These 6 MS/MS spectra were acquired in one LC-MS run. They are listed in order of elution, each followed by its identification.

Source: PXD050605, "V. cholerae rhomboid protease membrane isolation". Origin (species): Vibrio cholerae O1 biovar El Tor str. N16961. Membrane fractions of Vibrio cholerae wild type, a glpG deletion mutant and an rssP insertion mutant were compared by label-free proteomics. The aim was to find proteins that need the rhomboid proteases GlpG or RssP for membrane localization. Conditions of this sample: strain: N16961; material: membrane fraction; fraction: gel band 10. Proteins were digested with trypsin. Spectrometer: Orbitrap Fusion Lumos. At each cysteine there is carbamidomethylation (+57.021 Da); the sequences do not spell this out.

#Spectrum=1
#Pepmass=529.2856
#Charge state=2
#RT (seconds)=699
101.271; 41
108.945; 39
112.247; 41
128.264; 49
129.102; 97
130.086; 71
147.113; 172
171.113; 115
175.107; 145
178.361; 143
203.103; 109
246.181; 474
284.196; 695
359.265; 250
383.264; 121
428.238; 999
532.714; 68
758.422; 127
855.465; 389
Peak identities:
y1+ 147.113
y8+ 758.422
y9+ 855.465
y9++ 428.238
b2+ 203.103
y1-H2O+ 129.102
y1-NH3+ 130.086
a2+ 175.107
Peptide candidates:
1. TTPGQGVQAAK: good
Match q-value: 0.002
Taxon: Vibrio cholerae
Order not shown by the fragments: G4-A10

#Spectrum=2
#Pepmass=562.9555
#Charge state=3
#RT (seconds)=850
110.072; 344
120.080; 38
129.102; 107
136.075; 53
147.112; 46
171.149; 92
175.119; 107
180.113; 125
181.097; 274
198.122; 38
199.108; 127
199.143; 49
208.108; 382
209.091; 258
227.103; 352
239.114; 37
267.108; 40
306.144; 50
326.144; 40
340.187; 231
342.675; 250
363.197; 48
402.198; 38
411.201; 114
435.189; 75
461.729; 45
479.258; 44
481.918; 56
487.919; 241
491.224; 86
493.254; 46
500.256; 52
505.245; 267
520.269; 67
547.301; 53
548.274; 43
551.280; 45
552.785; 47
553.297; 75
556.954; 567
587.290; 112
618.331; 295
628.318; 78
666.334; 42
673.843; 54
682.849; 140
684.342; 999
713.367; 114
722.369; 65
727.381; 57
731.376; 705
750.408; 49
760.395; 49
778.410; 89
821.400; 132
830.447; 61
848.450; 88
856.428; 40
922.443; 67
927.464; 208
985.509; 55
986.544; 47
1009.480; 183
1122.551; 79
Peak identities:
y1+ 175.119
y3+ 363.197
y4+ 500.256
y5+ 587.290
y6+ 684.342
y6++ 342.675
y7+ 821.400
y7++ 411.201
y8+ 922.443
y8++ 461.729
y9+ 1009.480
y9++ 505.245
y10+ 1122.551
y11++ 618.331
y12++ 682.849
y13++ 731.376
y13+++ 487.919
y14+++ 520.269
y6-H2O+ 666.334
y7-H2O++ 402.198
y10-H2O++ 552.785
y12-H2O++ 673.843
y13-H2O++ 722.369
b2-H2O+ 208.108
b2-NH3+ 209.091
b3-NH3+ 306.144
b4-NH3+ 435.189
b5-NH3+ 548.274
b8-H2O+ 848.450
b9-H2O+ 985.509
b9-H2O++ 493.254
a2+ 198.122
precursor-H2O+++ 556.954
int. PE-CO 199.108
int. PE 227.103
int. TH 239.114
int. STH 326.144
int. PEL 340.187
H immonium 110.072
Peptide candidates:
1. QPPELLSTHPSHSTR: firm
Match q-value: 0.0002
Taxon: Vibrio cholerae
Order not shown by the fragments: S13-T14

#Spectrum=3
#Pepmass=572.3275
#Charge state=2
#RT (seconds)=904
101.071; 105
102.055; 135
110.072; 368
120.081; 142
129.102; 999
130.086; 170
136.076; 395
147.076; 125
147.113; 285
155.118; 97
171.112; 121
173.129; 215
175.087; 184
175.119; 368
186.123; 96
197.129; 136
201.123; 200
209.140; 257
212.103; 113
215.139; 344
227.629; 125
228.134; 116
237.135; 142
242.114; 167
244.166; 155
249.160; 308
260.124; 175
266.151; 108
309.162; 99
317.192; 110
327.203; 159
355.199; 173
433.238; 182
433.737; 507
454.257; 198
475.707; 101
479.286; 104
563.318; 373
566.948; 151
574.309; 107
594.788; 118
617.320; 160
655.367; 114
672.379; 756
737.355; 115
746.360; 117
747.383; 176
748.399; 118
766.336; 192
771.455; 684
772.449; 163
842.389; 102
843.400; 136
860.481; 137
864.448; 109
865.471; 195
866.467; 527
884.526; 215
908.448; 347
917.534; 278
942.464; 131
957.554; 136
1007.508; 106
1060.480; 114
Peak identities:
y1+ 175.119
y6+ 672.379
y7+ 771.455
y8+ 884.526
b3+ 260.124
b3-H2O+ 242.114
b4-H2O+ 355.199
precursor-H2O++ 563.318
Q immonium 101.071
Peptide candidates:
1. TGTIVVGQNVR: good
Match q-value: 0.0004
Taxon: Vibrio cholerae
Order not shown by the fragments: T1-T3, V6-V10

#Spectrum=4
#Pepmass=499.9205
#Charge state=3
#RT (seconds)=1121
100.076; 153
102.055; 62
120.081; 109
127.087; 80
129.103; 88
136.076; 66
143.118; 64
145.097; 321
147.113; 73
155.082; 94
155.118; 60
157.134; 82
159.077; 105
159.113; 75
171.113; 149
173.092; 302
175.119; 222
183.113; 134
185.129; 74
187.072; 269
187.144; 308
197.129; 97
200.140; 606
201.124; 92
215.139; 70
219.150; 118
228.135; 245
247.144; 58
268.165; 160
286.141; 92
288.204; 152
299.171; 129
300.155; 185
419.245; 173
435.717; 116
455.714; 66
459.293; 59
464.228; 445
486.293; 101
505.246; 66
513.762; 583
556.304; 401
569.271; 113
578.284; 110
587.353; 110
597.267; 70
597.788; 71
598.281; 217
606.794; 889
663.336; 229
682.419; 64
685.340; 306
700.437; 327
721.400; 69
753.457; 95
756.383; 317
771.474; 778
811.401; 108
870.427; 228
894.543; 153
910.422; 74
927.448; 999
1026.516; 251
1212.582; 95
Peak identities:
y1+ 175.119
y2+ 288.204
y3+ 419.245
y4+ 556.304
y5+ 685.340
y6+ 756.383
y7+ 870.427
y7++ 435.717
y8+ 927.448
y8++ 464.228
y9+ 1026.516
y9++ 513.762
y10++ 578.284
y11+ 1212.582
y11++ 606.794
y12++ 663.336
b2+ 173.092
y8-NH3+ 910.422
y8-NH3++ 455.714
y9-NH3++ 505.246
y11-H2O++ 597.788
y11-NH3++ 598.281
b2-H2O+ 155.082
b3-H2O+ 268.165
b12-NH3++ 597.267
a2+ 145.097
int. IG-CO 143.118
int. GE-CO 159.077
int. IG 171.113
int. GE 187.072
int. TI-CO 187.144
int. TI-H2O 197.129
int. TI 215.139
int. GEV 286.141
int. IGE 300.155
E immonium 102.055
Peptide candidates:
1. ATIGEVGNAEHMLR: firm
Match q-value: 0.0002
Taxon: Vibrio cholerae
Order not shown by the fragments: A1-T2
Likely co-fragmented peptide: NLALQQLAK, 2+, precursor 499.80. Ions: y1+ 147.113, b2+ 228.135, b3+ 299.171, y4+ 459.293, y5+ 587.353, y6+ 700.437, y7+ 771.474

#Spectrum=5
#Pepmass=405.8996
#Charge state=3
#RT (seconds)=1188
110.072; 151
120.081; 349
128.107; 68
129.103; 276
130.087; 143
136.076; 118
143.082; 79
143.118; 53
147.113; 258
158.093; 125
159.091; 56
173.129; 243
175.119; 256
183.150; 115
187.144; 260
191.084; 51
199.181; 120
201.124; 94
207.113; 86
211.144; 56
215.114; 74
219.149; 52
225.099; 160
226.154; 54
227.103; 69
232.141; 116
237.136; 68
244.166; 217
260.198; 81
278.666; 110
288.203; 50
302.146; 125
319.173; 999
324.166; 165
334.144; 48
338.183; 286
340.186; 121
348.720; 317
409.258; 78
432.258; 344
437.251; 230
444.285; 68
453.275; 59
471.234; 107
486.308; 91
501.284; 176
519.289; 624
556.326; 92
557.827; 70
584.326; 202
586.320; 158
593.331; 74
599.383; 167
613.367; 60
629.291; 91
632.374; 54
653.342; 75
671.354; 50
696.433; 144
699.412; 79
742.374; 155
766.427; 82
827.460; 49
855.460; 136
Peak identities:
y1+ 175.119
y2+ 232.141
y3+ 319.173
y4+ 432.258
y5+ 519.289
y6+ 632.374
b2+ 201.124
b3+ 338.183
b4+ 437.251
b5+ 584.326
y1-NH3+ 158.093
y2-NH3+ 215.114
y3-NH3+ 302.146
y5-H2O+ 501.284
b7-H2O+ 766.427
a2+ 173.129
a4+ 409.258
a5+ 556.326
int. SH 225.099
int. HV 237.136
int. SHV 324.166
int. SHVF 471.234
H immonium 110.072
F immonium 120.081
Peptide candidates:
1. ISHVFLSISGR: firm
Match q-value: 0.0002
Taxon: Vibrio cholerae
Order not shown by the fragments: I1-S2

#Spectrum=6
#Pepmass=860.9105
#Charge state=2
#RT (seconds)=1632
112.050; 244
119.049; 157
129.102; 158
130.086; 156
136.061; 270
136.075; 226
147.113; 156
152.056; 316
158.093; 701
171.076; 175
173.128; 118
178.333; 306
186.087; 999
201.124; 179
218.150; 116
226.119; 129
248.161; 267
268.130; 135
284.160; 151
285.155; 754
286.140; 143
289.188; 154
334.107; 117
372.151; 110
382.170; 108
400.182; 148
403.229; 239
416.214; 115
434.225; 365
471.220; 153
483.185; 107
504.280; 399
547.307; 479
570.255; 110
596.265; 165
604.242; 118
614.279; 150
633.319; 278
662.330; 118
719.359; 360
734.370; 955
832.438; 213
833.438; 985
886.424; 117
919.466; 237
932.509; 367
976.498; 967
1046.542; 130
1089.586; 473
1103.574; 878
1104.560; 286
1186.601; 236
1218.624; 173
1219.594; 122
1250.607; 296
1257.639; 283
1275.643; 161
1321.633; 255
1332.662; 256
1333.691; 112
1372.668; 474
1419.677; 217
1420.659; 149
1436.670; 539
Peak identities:
y1+ 147.113
y2+ 218.150
y3+ 289.188
y4+ 403.229
y5+ 504.280
y6+ 633.319
y7+ 734.370
y8+ 833.438
y9+ 932.509
y10+ 1046.542
y11+ 1103.574
y12+ 1250.607
y13+ 1321.633
y14+ 1436.670
b2+ 186.087
b3+ 285.155
b4+ 400.182
b5+ 471.220
y1-H2O+ 129.102
y1-NH3+ 130.086
y2-NH3+ 201.124
y12-CH4SO+ 1186.601
y13-CH4SO+ 1257.639
y14-CH4SO+ 1372.668
b3-NH3+ 268.130
b4-H2O+ 382.170
a2+ 158.093
int. AVD 286.140
int. DAM(ox) 334.107
Peptide candidates:
1. NAVDAM(ox)GNVVTETNAAK: firm
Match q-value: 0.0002
Taxon: Vibrio cholerae
Order not shown by the fragments: N1-A2
Likely co-fragmented peptide: ISTSGGELGSLGDIGETK, 2+, precursor 860.93. Ions: y2+ 248.161, y4+ 434.225, y5+ 547.307, y7+ 719.359, y8+ 832.438, y10+ 976.498, y11+ 1089.586, y12+ 1218.624, y13+ 1275.643, y14+ 1332.662